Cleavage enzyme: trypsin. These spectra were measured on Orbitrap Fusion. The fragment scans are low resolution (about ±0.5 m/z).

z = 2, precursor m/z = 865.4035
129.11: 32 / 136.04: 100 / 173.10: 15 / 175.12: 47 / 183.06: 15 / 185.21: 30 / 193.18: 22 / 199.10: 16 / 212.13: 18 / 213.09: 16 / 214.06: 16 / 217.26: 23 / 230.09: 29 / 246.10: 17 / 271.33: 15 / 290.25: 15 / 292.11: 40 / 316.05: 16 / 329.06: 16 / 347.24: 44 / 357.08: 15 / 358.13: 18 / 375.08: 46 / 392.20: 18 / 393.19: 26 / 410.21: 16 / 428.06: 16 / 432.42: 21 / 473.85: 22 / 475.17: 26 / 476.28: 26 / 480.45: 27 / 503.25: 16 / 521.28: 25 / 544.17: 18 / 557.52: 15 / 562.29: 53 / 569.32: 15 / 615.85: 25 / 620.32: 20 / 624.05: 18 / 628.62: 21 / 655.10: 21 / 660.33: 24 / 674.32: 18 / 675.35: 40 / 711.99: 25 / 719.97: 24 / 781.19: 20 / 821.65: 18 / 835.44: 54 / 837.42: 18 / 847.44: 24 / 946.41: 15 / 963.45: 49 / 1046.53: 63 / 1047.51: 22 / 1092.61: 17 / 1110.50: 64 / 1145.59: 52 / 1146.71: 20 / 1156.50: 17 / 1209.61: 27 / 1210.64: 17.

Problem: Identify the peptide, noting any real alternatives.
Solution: AGYTQVM(ox)QC(cam)LSQTAR
Match probability: 99%

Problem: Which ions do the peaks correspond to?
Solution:
* 136.04 = Y immonium
* 1110.50 = y9
* 835.44 = y7
* 562.29 = y5
* 963.45 = y8
* 175.12 = y1
* 375.08 = b4-H2O
* 347.24 = y3
* 292.11 = b3
* 675.35 = y6
* 129.11 = b2
* 1209.61 = y10
* 393.19 = b4
* 475.17 = y4
* 521.28 = b5
* 719.97 = y12²⁺
* 620.32 = b6
* 246.10 = y2
* 1210.64 = y10 isotope
* 503.25 = b5-H2O
* 946.41 = y8-NH3

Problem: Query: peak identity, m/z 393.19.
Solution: At m/z 393.19: b4, corresponding to the first 4 residues (AGYT), charge 1+.